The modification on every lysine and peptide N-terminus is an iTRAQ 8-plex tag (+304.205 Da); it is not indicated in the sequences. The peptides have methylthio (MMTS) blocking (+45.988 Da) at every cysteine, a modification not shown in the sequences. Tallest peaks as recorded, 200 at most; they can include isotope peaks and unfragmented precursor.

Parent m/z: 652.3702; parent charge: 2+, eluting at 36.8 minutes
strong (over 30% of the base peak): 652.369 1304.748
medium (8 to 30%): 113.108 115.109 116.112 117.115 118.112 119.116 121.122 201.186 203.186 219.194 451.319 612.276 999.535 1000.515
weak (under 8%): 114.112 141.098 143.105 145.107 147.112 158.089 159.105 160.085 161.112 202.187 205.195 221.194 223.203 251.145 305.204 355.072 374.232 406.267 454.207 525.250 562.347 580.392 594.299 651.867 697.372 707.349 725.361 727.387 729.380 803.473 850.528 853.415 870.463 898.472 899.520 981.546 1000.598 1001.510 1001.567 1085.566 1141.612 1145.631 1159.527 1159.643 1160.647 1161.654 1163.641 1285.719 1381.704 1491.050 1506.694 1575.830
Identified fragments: 113.108 tag reporter; 114.112 tag reporter; 115.109 tag reporter; 116.112 tag reporter; 117.115 tag reporter; 118.112 tag reporter; 119.116 tag reporter; 121.122 tag reporter; 406.267 b1+; 451.319 y1+; 562.347 y3-NH3+; 612.276 b3+; 652.369 p++; 707.349 b4-H2O+; 725.361 b4+; 853.415 b6+; 898.472 y6+
Ranking:
1. TGCIGAK, 0.85
PTMs: only the fixed ones | Theoretical neutral mass: 1302.7249 Da | Error: +0.7 ppm | Share of listed intensity explained: 50% | Protein's organism: Homo sapiens | Order not fixed by the main ion series: G2-C3, G5-A6

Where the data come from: The analysed material came from Homo sapiens. Digestion protease: trypsin. The instrument in this experiment was TripleTOF 5600.